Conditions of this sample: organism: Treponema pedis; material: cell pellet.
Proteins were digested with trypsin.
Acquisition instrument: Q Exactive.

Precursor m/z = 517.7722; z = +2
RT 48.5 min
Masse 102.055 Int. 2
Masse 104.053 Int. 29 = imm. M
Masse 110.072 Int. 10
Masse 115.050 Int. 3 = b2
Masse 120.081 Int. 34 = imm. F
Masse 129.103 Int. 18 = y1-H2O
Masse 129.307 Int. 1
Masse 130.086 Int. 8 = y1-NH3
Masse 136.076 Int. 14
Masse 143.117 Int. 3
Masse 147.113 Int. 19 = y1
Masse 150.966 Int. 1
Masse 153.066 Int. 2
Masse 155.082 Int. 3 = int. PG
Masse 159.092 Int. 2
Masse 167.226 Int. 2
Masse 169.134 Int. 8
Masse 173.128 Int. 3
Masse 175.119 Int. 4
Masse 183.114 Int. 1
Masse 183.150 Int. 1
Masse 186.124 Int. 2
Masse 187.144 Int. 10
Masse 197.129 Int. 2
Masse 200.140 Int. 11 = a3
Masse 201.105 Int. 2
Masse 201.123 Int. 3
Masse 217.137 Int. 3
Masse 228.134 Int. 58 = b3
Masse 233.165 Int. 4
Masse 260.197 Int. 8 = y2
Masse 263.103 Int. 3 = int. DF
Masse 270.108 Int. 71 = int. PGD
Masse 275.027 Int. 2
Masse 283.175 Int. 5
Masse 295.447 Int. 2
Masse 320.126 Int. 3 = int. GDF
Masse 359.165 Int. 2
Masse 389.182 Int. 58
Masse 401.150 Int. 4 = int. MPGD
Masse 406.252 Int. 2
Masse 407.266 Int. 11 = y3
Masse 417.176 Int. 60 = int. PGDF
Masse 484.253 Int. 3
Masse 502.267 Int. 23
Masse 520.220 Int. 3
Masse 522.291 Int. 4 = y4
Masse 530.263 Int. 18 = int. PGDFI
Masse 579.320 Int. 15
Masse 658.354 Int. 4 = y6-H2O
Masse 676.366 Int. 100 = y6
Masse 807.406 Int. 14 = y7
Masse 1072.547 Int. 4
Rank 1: GGIMPGDFIK (prob. 0.99)
Modified residues: none | Chemical formula: C47H75N11O13S | Matched intensity: 71% | Bond coverage: 7 of 9 | From protein: Trypsin domain/PDZ (TPE_2201, S5ZWC2) | Position in protein: 337-346